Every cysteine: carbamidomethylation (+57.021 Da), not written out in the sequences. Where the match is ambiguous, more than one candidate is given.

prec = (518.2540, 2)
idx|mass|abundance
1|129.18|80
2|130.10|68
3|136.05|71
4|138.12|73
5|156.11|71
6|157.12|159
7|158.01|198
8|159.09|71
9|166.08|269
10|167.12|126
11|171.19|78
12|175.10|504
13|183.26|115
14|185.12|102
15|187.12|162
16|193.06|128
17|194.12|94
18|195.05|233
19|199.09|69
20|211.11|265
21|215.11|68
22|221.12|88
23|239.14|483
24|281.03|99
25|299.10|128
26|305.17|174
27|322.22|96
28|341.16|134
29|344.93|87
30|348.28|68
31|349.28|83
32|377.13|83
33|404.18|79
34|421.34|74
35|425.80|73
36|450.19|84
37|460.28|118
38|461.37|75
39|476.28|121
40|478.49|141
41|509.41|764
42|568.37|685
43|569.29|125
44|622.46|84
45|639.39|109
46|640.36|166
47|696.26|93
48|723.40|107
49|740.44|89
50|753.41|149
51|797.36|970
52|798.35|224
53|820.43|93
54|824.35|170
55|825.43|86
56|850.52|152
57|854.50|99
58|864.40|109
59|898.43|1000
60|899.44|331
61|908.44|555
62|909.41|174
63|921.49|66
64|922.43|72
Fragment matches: y8 (898.43) | y7 (797.36) | precursor-H2O 2+ (509.41) | y4 (568.37) | y1 (175.10) | b2 (239.14) | y8 13C (899.44) | a2 (211.11) | y7 13C (798.35) | y2-NH3 (305.17) | y1-H2O (157.12) | y4 13C (569.29) | y2 (322.22) | b7-H2O (696.26) | y6 (740.44) | b2-H2O (221.12) | b5-H2O (450.19) | y3-NH3 (404.18) | y3 (421.34)
Peptide: HTGGDFVFR
Match probability: 99%
Runners-up: nothing close
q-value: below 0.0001
Protein's organism: Mycolicibacterium smegmatis
Measured neutral mass: 1034.493 Da
Residues the ladder does not order: G4-D5

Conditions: The analysed material came from Mycolicibacterium smegmatis. Experimental condition: material: whole cells; medium: Middlebrook 7H9; time: mid-exponential phase (OD600 0.8); genotype: nagA deletion mutant. Cleaved with trypsin. Measurements were performed with Orbitrap Fusion as the instrument. Fragment m/z values are accurate only to about 0.5.